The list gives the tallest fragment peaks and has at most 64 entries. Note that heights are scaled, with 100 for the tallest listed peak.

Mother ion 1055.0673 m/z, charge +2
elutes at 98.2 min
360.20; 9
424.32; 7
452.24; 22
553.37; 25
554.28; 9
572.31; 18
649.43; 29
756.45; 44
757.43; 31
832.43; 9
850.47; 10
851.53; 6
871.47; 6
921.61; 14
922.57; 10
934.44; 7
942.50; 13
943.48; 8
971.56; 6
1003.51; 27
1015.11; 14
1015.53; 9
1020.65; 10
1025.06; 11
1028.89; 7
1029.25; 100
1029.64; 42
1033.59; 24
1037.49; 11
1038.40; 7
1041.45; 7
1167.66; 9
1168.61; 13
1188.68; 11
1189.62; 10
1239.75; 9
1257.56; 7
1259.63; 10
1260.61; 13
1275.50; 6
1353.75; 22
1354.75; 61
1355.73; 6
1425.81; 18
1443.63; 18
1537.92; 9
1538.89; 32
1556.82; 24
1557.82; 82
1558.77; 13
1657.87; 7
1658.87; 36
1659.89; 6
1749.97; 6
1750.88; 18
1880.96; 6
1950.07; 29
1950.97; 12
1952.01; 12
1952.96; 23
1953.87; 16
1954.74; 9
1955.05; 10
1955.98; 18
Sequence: [+304.2071]-FTPSLAFVADALPDNAR
Probability correct: 99%
Theoretical neutral mass: 2108.1227 Da | Precursor mass error: -1.3 ppm | Backbone bonds with an ion: 10 of 16 | Taxon: Streptomyces formicae | Order taken from the database: P3-L5, A11-L12, P13-D14, N15-R17
Assignments: 360.20 y3, 424.32 a1, 452.24 b1, 553.37 b2, 572.31 y5, 756.45 y7, 832.43 b5-H2O, 850.47 b5, 851.53 b5 iso1, 871.47 y8, 921.61 b6, 922.57 b6 iso1, 942.50 y9, 943.48 y9 iso1, 1041.45 y10, 1167.66 b8, 1188.68 y11, 1189.62 y11 iso1, 1259.63 y12, 1353.75 b10, 1354.75 y13-H2O, 1537.92 b12, 1556.82 y15, 1657.87 y16, 1749.97 b14

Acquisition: The sample analysed here came from Streptomyces formicae. Recorded for this sample: material: whole-cell biomass; medium: SFM agar; time: 5 days growth. Proteins were cut into peptides with trypsin. The instrument was Orbitrap Eclipse, and the fragmentation method was CID. The fragment scans are low resolution (about ±0.5 m/z).